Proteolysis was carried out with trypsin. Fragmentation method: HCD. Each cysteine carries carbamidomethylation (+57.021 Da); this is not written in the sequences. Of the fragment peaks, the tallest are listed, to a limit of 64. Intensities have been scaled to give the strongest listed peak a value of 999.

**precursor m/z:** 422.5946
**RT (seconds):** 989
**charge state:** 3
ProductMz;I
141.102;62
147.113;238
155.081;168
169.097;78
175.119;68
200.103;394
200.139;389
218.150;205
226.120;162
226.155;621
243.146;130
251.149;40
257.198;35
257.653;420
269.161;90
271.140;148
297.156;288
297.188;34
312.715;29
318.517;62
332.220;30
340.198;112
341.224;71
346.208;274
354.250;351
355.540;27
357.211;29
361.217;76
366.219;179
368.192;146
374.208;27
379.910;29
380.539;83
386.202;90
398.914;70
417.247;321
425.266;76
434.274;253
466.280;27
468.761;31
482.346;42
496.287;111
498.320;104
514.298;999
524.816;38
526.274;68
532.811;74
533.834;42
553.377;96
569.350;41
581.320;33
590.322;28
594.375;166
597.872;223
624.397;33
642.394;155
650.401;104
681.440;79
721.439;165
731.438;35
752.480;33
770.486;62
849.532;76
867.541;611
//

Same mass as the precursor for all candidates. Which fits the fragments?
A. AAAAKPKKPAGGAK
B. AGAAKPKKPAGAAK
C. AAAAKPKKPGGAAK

Candidate B, AGAAKPKKPAGAAK. Ion types: b and y; matched: 4 for A, 20 for B and 5 for C.

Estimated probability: 99%
Interpreted peaks: 141.102: internal-PA-CO | 147.113: y1 | 169.097: internal-PA | 200.103: b3 | 200.139: y2-H2O | 218.150: y2 | 226.120: internal-PAG | 226.155: internal-KP | 243.146: a4 | 257.198: internal-KK | 257.653: y6++ | 271.140: b4 | 297.156: internal-PAGA | 346.208: y4 | 354.250: internal-KPK | 368.192: internal-PAGAA | 379.910: y12+++ | 398.914: y13+++ | 417.247: y5 | 425.266: b9++ | 434.274: y9++ | 482.346: internal-KPKK | 496.287: b6 | 498.320: y10++ | 514.298: y6 | 524.816: b12++ | 533.834: y11++ | 597.872: y13++ | 642.394: y7 | 752.480: b8 | 770.486: y8 | 849.532: b9 | 867.541: y9